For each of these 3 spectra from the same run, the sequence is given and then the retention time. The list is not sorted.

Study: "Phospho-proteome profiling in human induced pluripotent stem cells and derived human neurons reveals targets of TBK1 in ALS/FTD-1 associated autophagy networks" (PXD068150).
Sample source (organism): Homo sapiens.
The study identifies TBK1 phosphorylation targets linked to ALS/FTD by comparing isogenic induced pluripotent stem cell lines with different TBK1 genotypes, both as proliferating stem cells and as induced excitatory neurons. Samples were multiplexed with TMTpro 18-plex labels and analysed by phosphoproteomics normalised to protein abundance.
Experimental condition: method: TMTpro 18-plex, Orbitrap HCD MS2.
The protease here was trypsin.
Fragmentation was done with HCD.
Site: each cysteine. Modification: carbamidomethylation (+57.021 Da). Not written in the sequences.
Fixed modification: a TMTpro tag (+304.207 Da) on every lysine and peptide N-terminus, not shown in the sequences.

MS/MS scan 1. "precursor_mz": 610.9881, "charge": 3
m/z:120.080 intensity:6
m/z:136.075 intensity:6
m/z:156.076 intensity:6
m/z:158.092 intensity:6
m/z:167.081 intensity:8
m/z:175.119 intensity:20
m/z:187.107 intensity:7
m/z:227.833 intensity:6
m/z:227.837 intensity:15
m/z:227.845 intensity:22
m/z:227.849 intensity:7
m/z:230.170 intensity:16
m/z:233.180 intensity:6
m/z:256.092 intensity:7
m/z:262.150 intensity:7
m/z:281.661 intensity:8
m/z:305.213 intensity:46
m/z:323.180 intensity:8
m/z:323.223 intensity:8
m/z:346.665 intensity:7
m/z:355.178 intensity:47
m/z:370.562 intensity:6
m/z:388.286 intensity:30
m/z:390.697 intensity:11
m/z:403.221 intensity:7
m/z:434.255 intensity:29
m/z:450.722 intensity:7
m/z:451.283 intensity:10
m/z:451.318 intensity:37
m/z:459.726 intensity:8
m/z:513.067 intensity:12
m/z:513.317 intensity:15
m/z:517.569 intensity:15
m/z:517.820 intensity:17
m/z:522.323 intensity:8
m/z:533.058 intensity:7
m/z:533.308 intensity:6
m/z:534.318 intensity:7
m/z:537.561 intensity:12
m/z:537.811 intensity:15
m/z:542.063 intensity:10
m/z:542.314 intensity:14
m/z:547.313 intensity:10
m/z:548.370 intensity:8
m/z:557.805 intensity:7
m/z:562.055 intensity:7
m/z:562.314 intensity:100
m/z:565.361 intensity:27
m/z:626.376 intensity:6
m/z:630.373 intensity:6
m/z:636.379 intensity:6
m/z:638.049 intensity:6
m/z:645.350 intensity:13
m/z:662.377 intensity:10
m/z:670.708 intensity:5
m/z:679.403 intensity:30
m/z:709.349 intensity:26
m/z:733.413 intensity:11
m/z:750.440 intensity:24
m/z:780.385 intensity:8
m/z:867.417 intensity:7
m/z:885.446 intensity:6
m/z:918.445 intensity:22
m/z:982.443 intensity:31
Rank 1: EQM[Oxidation]ASDVANNK - confident
Annotation: y1+ 451.318 | y2+ 565.361 | y3+ 679.403 | y4+ 750.440 | b1+ 434.255 | b2+ 562.314 | b3+ 709.349 | b4+ 780.385 | b5+ 867.417 | b6+ 982.443 | y3-NH3+ 662.377 | y4-NH3+ 733.413 | b3-CH4SO+ 645.350 | b6-CH4SO+ 918.445 | a2+ 534.318 | tag ion 305.213
Eluted at 95.2 min

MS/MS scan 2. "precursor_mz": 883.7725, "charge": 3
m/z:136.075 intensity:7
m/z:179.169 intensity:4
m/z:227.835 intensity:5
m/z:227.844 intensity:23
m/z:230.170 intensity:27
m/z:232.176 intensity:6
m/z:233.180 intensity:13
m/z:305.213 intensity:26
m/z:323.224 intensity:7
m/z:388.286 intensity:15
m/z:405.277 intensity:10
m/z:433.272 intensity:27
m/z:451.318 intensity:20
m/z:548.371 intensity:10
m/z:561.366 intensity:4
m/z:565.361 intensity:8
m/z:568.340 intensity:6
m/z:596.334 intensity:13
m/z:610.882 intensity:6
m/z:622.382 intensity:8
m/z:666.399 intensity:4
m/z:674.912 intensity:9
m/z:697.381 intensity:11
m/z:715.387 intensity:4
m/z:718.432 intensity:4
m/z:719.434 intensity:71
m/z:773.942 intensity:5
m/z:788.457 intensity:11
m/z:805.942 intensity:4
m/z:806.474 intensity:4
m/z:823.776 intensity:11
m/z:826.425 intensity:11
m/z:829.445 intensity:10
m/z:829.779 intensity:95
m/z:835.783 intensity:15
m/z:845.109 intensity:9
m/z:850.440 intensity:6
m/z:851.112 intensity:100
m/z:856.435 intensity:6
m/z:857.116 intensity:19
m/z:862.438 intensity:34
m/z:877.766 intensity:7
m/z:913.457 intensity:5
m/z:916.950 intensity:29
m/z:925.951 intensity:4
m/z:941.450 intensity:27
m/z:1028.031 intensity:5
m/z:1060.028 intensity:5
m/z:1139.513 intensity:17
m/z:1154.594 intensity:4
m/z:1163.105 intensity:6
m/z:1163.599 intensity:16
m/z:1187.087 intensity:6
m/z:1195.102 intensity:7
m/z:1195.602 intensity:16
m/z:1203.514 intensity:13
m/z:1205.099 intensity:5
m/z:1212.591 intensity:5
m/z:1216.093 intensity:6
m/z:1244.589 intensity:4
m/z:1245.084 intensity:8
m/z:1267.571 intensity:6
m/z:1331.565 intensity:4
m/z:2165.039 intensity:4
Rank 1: QYTEDM[Oxidation]DQKS[Phospho]PGNK - confident
Annotation: y1+ 451.318 | y2+ 565.361 | y3+ 622.382 | y4+ 719.434 | b1+ 433.272 | b2+ 596.334 | b3+ 697.381 | b4+ 826.425 | b5+ 941.450 | b7+ 1203.514 | b8+ 1331.565 | y5-H3PO4+ 788.457 | y6-H3PO4++ 610.882 | y7-H3PO4++ 674.912 | y7-NH3++ 715.387 | y9-H3PO4++ 805.942 | y13-H3PO4++ 1060.028 | b7-CH4SO+ 1139.513 | b8-CH4SO+ 1267.571 | b10-H3PO4++ 916.950 | a1+ 405.277 | a2+ 568.340 | a5+ 913.457 | p-H3PO4+++ 851.112 | p-CH4SO+++ 862.438 | p-H2O+++ 877.766 | internal-QK 561.366 | immonium Y 136.075 | tag ion 305.213
Eluted at 107.5 min

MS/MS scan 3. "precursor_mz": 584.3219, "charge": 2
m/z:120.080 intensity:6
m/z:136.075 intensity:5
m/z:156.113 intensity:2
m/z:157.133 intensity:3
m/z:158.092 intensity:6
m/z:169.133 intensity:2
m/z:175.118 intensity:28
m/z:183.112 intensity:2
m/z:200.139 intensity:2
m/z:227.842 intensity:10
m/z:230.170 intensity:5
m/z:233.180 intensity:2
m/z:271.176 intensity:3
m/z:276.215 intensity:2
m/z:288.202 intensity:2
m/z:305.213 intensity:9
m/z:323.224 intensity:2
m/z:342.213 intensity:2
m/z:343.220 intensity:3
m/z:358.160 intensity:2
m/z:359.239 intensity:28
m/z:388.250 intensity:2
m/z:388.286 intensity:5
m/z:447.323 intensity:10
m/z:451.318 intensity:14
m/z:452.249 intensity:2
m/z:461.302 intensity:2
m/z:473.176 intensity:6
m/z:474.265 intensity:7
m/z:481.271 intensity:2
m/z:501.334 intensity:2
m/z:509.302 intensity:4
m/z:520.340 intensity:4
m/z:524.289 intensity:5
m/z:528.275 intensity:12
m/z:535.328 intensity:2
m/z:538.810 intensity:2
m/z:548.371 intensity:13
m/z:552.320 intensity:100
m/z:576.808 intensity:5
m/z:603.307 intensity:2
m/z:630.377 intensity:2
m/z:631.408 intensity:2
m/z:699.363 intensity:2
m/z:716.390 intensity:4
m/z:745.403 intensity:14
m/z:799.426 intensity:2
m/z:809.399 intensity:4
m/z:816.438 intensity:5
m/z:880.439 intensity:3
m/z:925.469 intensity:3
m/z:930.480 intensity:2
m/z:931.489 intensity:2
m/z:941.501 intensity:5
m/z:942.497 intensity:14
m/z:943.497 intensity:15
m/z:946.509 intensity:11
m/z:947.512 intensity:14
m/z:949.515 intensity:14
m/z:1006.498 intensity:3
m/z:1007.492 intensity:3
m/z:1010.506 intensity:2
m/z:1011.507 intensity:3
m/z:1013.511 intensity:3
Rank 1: M[Oxidation]IEDAIR - confident
Annotation: y1+ 175.118 | y2+ 288.202 | y3+ 359.239 | y4+ 474.265 | y5+ 603.307 | y6+ 716.390 | b1+ 452.249 | b4+ 809.399 | b5+ 880.439 | y1-NH3+ 158.092 | y2-NH3+ 271.176 | y3-NH3+ 342.213 | y6-NH3+ 699.363 | b2-CH4SO+ 501.334 | b3-CH4SO+ 630.377 | b4-CH4SO+ 745.403 | b5-CH4SO+ 816.438 | p-CH4SO++ 552.320 | internal-IED 358.160 | tag ion 305.213
Eluted at 111.8 min